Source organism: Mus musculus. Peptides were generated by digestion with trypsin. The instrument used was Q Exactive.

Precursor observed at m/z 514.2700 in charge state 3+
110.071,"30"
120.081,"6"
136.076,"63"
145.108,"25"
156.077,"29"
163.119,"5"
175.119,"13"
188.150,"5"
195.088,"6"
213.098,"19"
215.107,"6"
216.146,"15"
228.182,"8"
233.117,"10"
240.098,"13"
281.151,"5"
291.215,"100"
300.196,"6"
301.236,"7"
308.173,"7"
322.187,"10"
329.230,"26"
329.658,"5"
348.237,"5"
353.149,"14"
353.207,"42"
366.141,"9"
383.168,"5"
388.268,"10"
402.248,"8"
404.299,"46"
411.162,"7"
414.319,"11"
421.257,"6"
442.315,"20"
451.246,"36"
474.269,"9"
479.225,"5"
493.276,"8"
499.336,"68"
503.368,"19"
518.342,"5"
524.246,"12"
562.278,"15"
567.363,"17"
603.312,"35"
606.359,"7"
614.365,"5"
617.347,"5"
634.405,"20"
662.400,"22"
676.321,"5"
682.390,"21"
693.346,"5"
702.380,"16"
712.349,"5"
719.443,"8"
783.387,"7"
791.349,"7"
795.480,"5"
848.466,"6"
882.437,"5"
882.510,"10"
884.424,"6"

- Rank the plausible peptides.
  (+144.10)-ALLGYADNQC(+57.02)K(+144.10), very strong, 99%

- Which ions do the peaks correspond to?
  Imm-Y at 136.076; whole tag at 145.108; a1 at 188.150; b1 at 216.146; y1 at 291.215; a2 at 301.236; b2 at 329.230; a3 at 414.319; b3 at 442.315; y2 at 451.246; b4 at 499.336; y3-17 at 562.278; a5 at 634.405; b5 at 662.400; y4-17 at 676.321; y4 at 693.346; y5-17 at 791.349; b7 at 848.466

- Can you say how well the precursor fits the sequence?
  Computed m/z 514.2726, giving -5.0 ppm error.